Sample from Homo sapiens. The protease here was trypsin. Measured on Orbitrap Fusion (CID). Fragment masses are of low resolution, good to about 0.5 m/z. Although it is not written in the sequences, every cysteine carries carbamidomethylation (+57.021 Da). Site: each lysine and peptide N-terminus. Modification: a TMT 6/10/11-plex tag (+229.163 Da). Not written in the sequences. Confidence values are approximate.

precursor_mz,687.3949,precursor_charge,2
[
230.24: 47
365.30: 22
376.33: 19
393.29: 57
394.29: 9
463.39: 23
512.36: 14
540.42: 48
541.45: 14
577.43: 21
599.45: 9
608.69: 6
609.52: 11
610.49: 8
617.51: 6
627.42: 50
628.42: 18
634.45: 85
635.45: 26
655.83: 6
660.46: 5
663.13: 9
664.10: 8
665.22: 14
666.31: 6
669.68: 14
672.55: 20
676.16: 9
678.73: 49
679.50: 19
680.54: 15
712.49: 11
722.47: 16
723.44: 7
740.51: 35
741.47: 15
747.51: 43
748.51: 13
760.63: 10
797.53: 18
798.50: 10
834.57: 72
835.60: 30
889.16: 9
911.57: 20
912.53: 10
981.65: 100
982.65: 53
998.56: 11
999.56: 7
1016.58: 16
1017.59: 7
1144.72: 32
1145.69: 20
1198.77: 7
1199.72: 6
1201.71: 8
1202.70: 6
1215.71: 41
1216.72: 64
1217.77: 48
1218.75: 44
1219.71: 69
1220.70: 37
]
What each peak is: y1 +K at 376.33, y2 +S at 463.39, y3 +N at 577.43, y4 +G at 634.45, y5 +L at 747.51, y6 +S at 834.57, y7 +F at 981.65, b1 +Y at 393.29, b2 +F at 540.42, b3 +S at 627.42, b4 +L at 740.51, b5 +G at 797.53, b6 +N at 911.57, b7 +S at 998.56, y4-NH3 at 617.51, b3-H2O at 609.52, b4-H2O at 722.47, a1 at 365.30, a2 at 512.36, a3 at 599.45, a4 at 712.49, precursor-H2O²⁺ at 678.73, b1 13C at 394.29, b2 13C at 541.45, b3 13C at 628.42, y4 13C at 635.45, b4-H2O 13C at 723.44, b4 13C at 741.47, y5 13C at 748.51, b5 13C at 798.50, y6 13C at 835.60, b6 13C at 912.53, y7 13C at 982.65, b7 13C at 999.56
Call: YFSLGNSK
Posterior probability: 99%
Other contenders: nothing close
PTMs: only the fixed ones
Theoretical neutral mass: 1372.7756 Da
Protein match: SH2 domain-containing adapter protein B (SHB, Q15464)
Position in protein: 8-15
Precursor neutral mass: 1372.775 Da